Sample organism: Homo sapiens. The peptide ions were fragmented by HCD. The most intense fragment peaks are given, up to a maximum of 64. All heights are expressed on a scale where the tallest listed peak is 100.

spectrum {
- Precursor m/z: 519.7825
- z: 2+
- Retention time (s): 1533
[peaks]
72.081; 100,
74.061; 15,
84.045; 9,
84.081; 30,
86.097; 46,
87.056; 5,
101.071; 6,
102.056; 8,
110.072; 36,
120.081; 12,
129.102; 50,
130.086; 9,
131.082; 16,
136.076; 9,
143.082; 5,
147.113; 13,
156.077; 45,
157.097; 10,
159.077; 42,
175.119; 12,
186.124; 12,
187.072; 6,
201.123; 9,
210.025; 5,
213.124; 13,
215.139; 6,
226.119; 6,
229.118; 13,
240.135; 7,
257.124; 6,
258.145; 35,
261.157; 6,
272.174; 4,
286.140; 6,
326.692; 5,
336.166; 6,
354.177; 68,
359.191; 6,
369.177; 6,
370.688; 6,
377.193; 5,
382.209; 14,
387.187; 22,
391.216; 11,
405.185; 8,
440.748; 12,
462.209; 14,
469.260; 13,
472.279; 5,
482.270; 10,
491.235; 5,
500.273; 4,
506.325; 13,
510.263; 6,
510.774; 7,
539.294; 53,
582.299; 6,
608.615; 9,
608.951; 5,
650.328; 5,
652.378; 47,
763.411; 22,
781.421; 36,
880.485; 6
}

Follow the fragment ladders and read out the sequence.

Neutral mass 1037.550 Da (precursor m/z 519.7825, 2+).

y-ion ladder, read starting at the C-terminus, from H2O plus a proton (19.018):
y1 156.077: +137.059 = H
y2 257.124: +101.047 = T
y3 354.177: +97.053 = P
y4 482.270: +128.093 = K
y5 539.294: +57.024 = G
y6 652.378: +113.084 = L/I
y7 781.421: +129.043 = E
y8 880.485: +99.064 = V
From the last y ion up to MH+: 158.07 = a mass that would fit A + S, or G + T

Here is the b series, read from the N-terminus and starting from a proton (1.007):
b2 159.077: +158.070 = a mass that would fit A + S, or G + T
b3 258.145: +99.068 = V
b4 387.187: +129.042 = E
b5 500.273: +113.086 = L/I

Reading, N- to C-terminus: [gap 158.070]VELGKPTH (unresolved stretches are given as masses). L = Leu or Ile.

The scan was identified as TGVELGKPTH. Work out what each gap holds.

TG accounts for the 158.070 gap (calc. 158.069).
The peptide's calculated mass is 1037.551 Da.

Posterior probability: 99%
Peak labels: 72.081 V immonium; 74.061 a1; 84.045 E-H2O immonium; 84.081 K-NH3 immonium; 86.097 L/I immonium; 102.056 E immonium; 110.072 H immonium; 129.102 internal-GV-CO; 131.082 a2; 156.077 y1; 157.097 internal-GV; 159.077 b2; 186.124 internal-GK; 201.123 internal-VE-CO; 229.118 internal-VE; 240.135 b3-H2O; 257.124 y2; 258.145 b3; 286.140 internal-GVE; 326.692 y6++; 336.166 y3-H2O; 354.177 y3; 359.191 a4; 369.177 b4-H2O; 382.209 y7-H2O++; 387.187 b4; 391.216 y7++; 440.748 y8++; 469.260 y9++; 472.279 a5; 482.270 y4; 500.273 b5; 510.774 precursor-H2O++; 539.294 y5; 652.378 y6; 763.411 y7-H2O; 781.421 y7; 880.485 y8